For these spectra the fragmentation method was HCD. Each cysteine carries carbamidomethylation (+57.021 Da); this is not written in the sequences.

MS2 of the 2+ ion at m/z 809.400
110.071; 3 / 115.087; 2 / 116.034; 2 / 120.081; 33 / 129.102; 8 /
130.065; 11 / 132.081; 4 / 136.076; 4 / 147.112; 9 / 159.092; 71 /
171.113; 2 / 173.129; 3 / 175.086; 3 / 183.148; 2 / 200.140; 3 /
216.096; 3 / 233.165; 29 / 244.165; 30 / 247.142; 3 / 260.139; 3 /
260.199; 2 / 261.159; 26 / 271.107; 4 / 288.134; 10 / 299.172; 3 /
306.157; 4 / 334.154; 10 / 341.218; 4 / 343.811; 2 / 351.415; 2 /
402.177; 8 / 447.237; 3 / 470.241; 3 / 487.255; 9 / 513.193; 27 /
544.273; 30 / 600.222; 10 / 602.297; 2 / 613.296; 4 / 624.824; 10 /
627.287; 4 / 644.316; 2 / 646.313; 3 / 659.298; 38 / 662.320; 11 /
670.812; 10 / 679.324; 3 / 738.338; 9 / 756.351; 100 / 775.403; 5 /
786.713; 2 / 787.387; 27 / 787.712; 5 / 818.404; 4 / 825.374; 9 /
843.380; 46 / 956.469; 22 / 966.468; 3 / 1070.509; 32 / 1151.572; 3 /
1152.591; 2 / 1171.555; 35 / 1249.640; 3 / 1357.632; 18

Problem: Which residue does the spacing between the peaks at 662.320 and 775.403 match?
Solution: Observed 113.083, residue mass 113.084, matched to leucine or isoleucine (L/I).

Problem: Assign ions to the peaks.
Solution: {"120.081": "Imm-F", "129.102": "y1-H2O", "147.112": "y1", "159.092": "Imm-W", "216.096": "int TN", "233.165": "a2", "244.165": "y2", "260.139": "int WT-CO", "261.159": "b2", "288.134": "int WT", "306.157": "int FW-CO", "334.154": "int FW", "402.177": "int WTN", "447.237": "b3", "487.255": "y5", "513.193": "int PN(deam)GGGE", "544.273": "y6", "644.316": "b5-H2O", "659.298": "y7", "662.320": "b5", "670.812": "y13-NH3^2", "679.324": "y13^2", "738.338": "y8-H2O", "756.351": "y8", "775.403": "b6", "825.374": "y9-H2O", "843.380": "y9", "956.469": "y10", "1070.509": "y11", "1171.555": "y12", "1357.632": "y13"}

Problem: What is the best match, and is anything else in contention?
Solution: IFWTNLSPN(deam)GGGEPK
Reliability: 99%

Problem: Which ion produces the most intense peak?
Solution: m/z 756.351 corresponds to y8, i.e. the last 8 residues (PNGGGEPK), charge 1+.